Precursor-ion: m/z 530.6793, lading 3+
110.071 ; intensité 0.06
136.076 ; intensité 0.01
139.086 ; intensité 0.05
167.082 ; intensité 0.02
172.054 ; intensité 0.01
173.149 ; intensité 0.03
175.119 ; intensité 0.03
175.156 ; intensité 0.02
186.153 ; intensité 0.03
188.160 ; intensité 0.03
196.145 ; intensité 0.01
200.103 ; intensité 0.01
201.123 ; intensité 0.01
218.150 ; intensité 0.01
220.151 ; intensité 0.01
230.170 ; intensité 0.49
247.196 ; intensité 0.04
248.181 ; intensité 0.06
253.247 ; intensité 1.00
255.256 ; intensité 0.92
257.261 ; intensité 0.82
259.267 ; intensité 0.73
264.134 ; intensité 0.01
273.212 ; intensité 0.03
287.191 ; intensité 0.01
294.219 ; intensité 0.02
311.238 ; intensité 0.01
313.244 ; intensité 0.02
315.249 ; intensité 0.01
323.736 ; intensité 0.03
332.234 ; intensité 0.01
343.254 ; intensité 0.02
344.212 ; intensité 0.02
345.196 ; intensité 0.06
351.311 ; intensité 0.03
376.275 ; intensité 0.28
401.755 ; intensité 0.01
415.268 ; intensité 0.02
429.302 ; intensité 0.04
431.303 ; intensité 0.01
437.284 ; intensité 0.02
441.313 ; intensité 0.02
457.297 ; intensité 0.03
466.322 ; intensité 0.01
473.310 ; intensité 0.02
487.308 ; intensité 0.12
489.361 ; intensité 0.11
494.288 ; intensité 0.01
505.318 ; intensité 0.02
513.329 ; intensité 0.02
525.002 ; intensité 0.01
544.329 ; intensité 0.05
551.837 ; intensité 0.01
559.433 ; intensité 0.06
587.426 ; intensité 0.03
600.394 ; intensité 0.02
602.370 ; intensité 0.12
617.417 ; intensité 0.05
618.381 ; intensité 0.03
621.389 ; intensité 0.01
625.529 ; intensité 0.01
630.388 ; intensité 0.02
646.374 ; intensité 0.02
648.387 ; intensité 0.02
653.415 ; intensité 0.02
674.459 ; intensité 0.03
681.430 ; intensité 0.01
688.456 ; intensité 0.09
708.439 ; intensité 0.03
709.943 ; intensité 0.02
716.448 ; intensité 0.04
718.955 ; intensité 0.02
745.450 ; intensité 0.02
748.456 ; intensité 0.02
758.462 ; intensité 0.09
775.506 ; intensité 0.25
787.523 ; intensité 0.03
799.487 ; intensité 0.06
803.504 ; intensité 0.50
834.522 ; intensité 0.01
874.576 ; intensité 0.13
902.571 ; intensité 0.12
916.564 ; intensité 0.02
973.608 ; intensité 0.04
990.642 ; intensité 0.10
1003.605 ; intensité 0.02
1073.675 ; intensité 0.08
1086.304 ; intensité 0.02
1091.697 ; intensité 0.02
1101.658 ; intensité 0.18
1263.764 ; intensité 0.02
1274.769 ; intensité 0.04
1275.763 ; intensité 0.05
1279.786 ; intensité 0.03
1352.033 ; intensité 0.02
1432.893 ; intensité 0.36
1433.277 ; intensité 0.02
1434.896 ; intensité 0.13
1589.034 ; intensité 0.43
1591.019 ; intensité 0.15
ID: (tmt)-K(tmt)SEVAQIK(tmt) - near certain, 99%
Modifications: a TMT 6/10/11-plex tag on the N-terminus, a TMT 6/10/11-plex tag on K1 and a TMT 6/10/11-plex tag on K8
Chemical formula: C63[13C]12H131N14[15N]3O19
Calculated monoisotopic mass: 1589.0121 Da
Share of listed intensity explained: 29%
Bonds covered: 7 of 7
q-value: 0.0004
Neutral mass: 1589.016 Da
Order not shown by the fragments: none
Interpreted peaks:
m/z 376.28: y1
m/z 489.36: y2
m/z 617.42: y3
m/z 688.46: y4
m/z 787.52: y5
m/z 916.56: y6
m/z 1003.61: y7
m/z 587.43: b1
m/z 294.22: b1++
m/z 674.46: b2
m/z 803.50: b3
m/z 902.57: b4
m/z 973.61: b5
m/z 487.31: b5++
m/z 1101.66: b6
m/z 600.39: y3-NH3
m/z 559.43: a1
m/z 775.51: a3
m/z 874.58: a4
m/z 1073.68: a6
m/z 525.00: precursor-NH3+++
m/z 230.17: tag ion

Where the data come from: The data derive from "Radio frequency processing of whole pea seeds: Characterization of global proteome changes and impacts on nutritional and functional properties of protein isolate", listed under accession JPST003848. Organism of origin: Lathyrus oleraceus subsp. oleraceus. Experimental condition: material: seed protein isolate. Peptides were produced with trypsin as the protease. For these measurements the instrument was Q Exactive.